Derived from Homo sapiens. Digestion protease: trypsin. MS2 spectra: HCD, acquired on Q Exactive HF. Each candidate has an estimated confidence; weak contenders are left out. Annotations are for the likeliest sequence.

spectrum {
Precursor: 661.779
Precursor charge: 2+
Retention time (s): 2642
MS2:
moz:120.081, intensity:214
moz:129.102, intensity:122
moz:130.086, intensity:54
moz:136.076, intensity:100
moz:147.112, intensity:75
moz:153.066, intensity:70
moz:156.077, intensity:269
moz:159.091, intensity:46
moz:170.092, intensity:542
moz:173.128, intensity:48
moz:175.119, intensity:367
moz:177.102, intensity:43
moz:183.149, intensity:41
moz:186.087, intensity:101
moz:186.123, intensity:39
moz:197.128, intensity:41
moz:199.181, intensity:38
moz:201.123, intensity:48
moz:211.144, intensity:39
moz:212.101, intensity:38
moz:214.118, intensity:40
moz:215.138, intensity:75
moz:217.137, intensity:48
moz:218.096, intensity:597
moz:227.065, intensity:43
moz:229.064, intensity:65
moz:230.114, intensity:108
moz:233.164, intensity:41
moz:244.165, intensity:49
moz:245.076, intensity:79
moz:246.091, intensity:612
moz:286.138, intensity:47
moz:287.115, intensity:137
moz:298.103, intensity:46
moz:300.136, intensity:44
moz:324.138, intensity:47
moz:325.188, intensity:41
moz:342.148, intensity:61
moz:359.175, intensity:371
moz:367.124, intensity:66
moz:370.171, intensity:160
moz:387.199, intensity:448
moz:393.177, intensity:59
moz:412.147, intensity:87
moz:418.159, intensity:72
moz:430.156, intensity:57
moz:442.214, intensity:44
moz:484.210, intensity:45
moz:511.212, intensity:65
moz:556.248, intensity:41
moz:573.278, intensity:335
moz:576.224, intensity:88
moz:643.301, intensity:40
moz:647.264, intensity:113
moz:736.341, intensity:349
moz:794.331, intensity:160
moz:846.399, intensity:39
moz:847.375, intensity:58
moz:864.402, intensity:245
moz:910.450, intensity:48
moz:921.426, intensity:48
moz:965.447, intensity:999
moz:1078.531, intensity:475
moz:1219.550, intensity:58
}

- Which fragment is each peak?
  y1 = 156.077, y2 = 287.115, y3 = 418.159, y5 = 576.224, y6 = 647.264, y6^2+ = 324.138, y7 = 794.331, b2 = 245.076, b4 = 430.156, b2-18 = 227.065, b3-18 = 298.103, b4-18 = 412.147, b5-18 = 511.212, imm. F = 120.081

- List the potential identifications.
  EDANVFASAMMH (prob. 99%)

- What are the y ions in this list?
  y1, y2, y3, y5, y6 and y7.

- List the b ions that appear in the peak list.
  b2 and b4.

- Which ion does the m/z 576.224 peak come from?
  The ion at m/z 576.224 is y5, corresponding to the last 5 residues (SAMMH), charge 1+.

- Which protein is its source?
  Protein enabled homolog (ENAH, Q8N8S7), residues 95 to 106.